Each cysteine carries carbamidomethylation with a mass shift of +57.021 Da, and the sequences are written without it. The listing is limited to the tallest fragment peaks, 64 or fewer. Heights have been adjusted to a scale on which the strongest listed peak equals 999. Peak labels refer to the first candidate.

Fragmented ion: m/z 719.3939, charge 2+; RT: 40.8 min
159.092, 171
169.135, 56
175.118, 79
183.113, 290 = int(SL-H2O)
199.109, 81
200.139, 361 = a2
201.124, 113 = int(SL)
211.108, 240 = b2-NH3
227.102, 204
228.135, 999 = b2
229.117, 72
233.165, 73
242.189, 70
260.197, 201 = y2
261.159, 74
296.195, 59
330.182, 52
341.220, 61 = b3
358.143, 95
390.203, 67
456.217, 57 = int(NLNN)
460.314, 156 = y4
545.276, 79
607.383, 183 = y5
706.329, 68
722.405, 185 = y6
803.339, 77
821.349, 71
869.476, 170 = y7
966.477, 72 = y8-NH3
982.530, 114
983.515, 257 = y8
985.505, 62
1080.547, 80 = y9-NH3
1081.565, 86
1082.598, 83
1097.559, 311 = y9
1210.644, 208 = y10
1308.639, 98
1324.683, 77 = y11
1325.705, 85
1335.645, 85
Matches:
1) INLNNFDFSLLK (confident)
Calculated mass: 1436.7664 Da | Bond coverage: 9 of 11 | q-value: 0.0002 | Observed mass: 1436.773 Da

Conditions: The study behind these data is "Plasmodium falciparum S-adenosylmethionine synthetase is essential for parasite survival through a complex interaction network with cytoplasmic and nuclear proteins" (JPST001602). Sample conditions: organism: Plasmodium falciparum; strain: NF54; extract: streptavidin pull-down of biotinylated proteins; method: nanoLC-MS/MS Orbitrap Exploris 480 DDA positive mode. enzyme=trypsin. Dissociation method: HCD.